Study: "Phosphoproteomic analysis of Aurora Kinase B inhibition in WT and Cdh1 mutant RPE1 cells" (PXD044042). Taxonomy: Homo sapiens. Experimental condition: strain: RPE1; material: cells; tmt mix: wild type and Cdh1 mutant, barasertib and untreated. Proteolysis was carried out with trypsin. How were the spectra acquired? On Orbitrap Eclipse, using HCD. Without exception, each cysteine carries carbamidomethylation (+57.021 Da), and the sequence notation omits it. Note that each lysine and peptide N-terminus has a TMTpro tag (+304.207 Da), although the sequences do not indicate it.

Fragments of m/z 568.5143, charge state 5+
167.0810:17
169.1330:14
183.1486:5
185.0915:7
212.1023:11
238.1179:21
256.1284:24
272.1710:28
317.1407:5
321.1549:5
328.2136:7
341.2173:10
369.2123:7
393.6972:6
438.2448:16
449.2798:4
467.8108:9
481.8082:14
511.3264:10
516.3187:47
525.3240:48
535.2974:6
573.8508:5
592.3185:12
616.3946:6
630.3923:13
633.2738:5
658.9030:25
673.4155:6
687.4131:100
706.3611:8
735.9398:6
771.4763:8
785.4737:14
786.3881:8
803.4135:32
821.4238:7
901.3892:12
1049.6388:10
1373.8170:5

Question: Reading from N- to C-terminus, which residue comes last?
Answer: Arginine, symbol R.

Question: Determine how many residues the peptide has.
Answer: It contains 25 residues.

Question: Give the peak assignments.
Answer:
272.1710,y2
633.2738,y5
317.1407,y5^2
901.3892,y8
328.2136,b3^2
481.8082,b6^2
1049.6388,b7
525.3240,b7^2
573.8508,b8^2
630.3923,b9^2
658.9030,b10^2
1373.8170,b11
687.4131,b11^2
735.9398,b12^2
785.4737,b13^2
438.2448,y4-H3PO4
535.2974,y5-H3PO4
592.3185,y6-H3PO4
706.3611,y7-H3PO4
803.4135,y8-H3PO4
516.3187,b7-H2O^2
167.0810,int. SP-H2O
185.0915,int. SP
212.1023,int. PN
238.1179,int. PSA-H2O
256.1284,int. PSA
369.2123,int. PSAL

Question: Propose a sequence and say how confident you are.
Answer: PRPPPLSPLGGPVPSALPNGPPS[Phospho]PR - 0.99